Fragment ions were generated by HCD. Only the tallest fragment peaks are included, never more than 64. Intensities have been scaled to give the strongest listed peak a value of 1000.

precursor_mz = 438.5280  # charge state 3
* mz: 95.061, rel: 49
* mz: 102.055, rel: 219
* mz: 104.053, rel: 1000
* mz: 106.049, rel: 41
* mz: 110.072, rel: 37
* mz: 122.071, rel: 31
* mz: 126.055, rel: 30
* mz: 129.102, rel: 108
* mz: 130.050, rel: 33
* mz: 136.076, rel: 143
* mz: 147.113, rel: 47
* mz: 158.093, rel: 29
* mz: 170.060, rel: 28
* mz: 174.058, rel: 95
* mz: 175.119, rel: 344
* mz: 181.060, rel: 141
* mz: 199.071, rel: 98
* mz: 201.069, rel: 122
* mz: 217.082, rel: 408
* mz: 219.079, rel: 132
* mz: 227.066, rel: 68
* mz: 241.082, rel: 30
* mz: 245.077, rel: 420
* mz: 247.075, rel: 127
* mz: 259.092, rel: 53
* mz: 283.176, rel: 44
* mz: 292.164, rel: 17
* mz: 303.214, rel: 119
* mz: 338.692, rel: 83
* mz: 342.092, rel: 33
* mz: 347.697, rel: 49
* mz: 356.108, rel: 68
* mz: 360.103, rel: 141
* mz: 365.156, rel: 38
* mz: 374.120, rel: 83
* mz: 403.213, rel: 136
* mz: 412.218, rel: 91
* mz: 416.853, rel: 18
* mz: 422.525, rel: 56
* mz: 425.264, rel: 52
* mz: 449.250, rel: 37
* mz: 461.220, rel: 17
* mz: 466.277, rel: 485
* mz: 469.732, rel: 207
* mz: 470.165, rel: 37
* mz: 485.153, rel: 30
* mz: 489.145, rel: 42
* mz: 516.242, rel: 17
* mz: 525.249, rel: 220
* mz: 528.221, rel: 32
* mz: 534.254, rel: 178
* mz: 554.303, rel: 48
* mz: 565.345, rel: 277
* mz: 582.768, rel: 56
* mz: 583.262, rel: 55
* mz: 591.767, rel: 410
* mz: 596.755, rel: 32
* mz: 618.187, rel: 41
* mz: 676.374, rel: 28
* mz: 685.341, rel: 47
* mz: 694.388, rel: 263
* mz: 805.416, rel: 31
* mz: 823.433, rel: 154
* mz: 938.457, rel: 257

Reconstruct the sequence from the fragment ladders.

The 3+ precursor at m/z 438.5280 corresponds to a neutral mass of 1312.562 Da.

y ions in order from the C-terminus, measured from water plus a proton (19.018):
y1 175.119: +156.101 = R
y2 303.214: +128.095 = K
y3 466.277: +163.063 = Y
y4 565.345: +99.068 = V
y5 694.388: +129.043 = E
y6 823.433: +129.045 = E
y7 938.457: +115.024 = D
Mass difference, last y ion to MH+: 375.11 = an unresolved gap

What the steps support is <375.11>DEEVYKR; they leave the rest open.

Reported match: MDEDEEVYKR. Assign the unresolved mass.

375.11: MDE, 375.110 by calculation
Whole peptide: calculated 1312.561 Da, measured 1312.562.

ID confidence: 99%
Ions assigned:
y1: 175.12
y2: 303.21
y3: 466.28
y4: 565.35
y4++: 283.18
y5: 694.39
y5++: 347.70
y6: 823.43
y6++: 412.22
y7: 938.46
y7++: 469.73
y8++: 534.25
y9++: 591.77
b2: 247.08
y1-NH3: 158.09
y3-NH3: 449.25
y5-H2O: 676.37
y5-H2O++: 338.69
y6-H2O: 805.42
y6-H2O++: 403.21
y7-NH3++: 461.22
y8-H2O++: 525.25
y9-H2O++: 582.77
a2: 219.08
internal DE-CO: 217.08
internal DE-H2O: 227.07
internal EE-H2O: 241.08
internal DE: 245.08
internal EE: 259.09
internal YK: 292.16
internal DED-H2O: 342.09
internal EDE-H2O: 356.11
internal DED: 360.10
internal EDE: 374.12
internal DEDE: 489.15
immonium E: 102.06
immonium M: 104.05
immonium Y: 136.08